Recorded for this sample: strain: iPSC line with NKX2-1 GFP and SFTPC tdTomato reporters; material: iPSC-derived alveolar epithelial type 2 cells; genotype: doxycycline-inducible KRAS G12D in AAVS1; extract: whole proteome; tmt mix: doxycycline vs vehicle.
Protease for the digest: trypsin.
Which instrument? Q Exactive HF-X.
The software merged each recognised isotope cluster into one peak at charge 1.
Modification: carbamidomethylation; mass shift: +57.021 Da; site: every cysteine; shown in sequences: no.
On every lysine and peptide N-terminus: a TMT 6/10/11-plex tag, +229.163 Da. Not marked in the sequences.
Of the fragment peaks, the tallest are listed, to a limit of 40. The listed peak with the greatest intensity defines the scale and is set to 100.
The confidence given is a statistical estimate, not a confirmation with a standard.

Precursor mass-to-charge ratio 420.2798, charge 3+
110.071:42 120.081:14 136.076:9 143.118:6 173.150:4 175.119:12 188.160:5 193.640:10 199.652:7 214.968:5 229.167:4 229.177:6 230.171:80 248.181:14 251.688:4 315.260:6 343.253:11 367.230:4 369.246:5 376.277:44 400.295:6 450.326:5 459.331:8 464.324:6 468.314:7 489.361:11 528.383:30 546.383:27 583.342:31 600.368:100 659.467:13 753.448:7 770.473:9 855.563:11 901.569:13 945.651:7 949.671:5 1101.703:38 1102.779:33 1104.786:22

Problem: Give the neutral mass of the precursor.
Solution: By the relation M = (m/z − 1.00728) × 3, M is 1257.818 Da.

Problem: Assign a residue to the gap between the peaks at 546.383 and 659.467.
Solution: Gap of 113.084 observed, consistent with residue mass 113.084 for leucine or isoleucine (L/I).

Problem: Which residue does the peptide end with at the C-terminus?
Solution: K = lysine.

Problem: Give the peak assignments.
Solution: {"y1": 376.28, "y2": 489.36, "y3": 546.38, "y4": 659.47, "b1^2": 193.64, "b3": 600.37, "b5": 770.47, "b2-17": 468.31, "b3-17": 583.34, "b5-17": 753.45, "tag ion": 230.17}

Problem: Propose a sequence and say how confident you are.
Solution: {"RVDIGLK": "confident"}